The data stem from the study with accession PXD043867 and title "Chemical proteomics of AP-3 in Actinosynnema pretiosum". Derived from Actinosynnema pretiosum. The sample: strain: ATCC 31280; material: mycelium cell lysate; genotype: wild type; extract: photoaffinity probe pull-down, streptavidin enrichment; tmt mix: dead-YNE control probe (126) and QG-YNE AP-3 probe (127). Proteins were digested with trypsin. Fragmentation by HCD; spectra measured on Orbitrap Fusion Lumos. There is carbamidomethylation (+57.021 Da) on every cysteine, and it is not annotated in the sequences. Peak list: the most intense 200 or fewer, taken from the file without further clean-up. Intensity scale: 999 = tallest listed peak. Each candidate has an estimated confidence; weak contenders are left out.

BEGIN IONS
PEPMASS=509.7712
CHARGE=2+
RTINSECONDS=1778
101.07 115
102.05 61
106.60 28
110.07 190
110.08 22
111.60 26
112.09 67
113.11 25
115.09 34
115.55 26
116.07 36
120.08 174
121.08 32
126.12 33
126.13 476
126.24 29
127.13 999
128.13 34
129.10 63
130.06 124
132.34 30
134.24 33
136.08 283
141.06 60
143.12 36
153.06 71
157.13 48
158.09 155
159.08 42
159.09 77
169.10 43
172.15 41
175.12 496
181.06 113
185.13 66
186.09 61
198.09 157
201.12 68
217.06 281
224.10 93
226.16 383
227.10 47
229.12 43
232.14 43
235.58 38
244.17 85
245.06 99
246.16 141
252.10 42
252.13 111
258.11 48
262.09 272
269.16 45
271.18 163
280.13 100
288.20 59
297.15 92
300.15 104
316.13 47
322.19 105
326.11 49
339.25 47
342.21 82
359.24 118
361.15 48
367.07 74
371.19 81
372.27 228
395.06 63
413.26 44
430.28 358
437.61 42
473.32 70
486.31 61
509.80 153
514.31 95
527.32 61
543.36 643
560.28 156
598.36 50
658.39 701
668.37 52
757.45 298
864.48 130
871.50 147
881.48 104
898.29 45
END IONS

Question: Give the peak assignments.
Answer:
- y1, 175.12
- y2, 288.20
- y3, 359.24
- y4, 430.28
- y5, 543.36
- y6, 658.39
- y7, 757.45
- y8, 871.50
- b2, 262.09
- b3, 361.15
- y1-NH3, 158.09
- y2-NH3, 271.18
- y3-NH3, 342.21
- b2-CH4SO, 198.09
- b2-NH3, 245.06
- b3-CH4SO, 297.15
- int. DIA, 300.15
- int. DIAA, 371.19
- immonium R-NH3, 112.09

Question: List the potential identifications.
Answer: M[Oxidation]NVDIAALR, 99%